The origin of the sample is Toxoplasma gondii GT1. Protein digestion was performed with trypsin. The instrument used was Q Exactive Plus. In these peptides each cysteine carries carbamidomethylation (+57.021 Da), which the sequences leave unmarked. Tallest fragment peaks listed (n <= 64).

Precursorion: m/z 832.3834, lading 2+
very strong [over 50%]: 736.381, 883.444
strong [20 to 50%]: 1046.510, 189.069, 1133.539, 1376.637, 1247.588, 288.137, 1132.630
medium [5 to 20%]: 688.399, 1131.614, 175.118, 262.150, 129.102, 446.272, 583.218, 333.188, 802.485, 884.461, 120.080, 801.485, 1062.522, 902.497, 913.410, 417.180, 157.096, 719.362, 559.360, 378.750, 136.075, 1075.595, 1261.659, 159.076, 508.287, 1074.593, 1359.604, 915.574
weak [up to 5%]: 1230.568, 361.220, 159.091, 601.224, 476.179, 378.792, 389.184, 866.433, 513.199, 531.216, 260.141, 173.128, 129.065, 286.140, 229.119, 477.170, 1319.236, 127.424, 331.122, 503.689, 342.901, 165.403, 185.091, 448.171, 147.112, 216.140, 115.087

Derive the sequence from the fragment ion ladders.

The precursor appears at m/z 832.3834 with charge 2+; its neutral mass is 1662.752 Da.

y series read C-terminus first; origin at water plus a proton (19.018):
y1 175.118: +156.100 = R
y2 262.150: +87.032 = S
y3 361.220: +99.070 = V
y4 508.287: +147.067 = F
y6 736.381: +228.094 = possibly D + L/I, or E + V, or M + P, or N + N (order not shown)
y7 883.444: +147.063 = F
y8 1046.510: +163.066 = Y
y9 1133.539: +87.029 = S
y10 1247.588: +114.049 = N
y11 1376.637: +129.049 = E
End of the y ladder to MH+: 287.12 = possibly M + R, or T + W (order not shown)

Series: b; read from: N-terminus; start: a proton (1.007):
b2 189.069: +188.062 = possibly G + M, or S + T (order not shown)
b3 288.137: +99.068 = V
b4 417.180: +129.043 = E
b5 531.216: +114.036 = N

So far the sequence reads [188.062]VENSYF[228.094]FVSR, with masses in place of the unread parts.

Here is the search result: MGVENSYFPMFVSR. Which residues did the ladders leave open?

MG accounts for the 188.062 gap (calc. 188.062).
PM accounts for the 228.094 gap (calc. 228.093).
The whole peptide comes to 1662.753 Da, against 1662.752 measured.

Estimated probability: 99%
Fragment ions:
120.08  imm(F)
129.10  internal GV-CO
136.08  imm(Y)
157.10  internal GV
175.12  y1
189.07  b2
229.12  internal VE
260.14  a3
262.15  y2
286.14  internal GVE
288.14  b3
331.12  internal ENS
361.22  y3
389.18  a4
417.18  b4
508.29  y4
531.22  b5
601.22  b6-NH3
736.38  y6
883.44  y7
1046.51  y8
1133.54  y9
1230.57  y10-NH3
1247.59  y10
1359.60  y11-NH3
1376.64  y11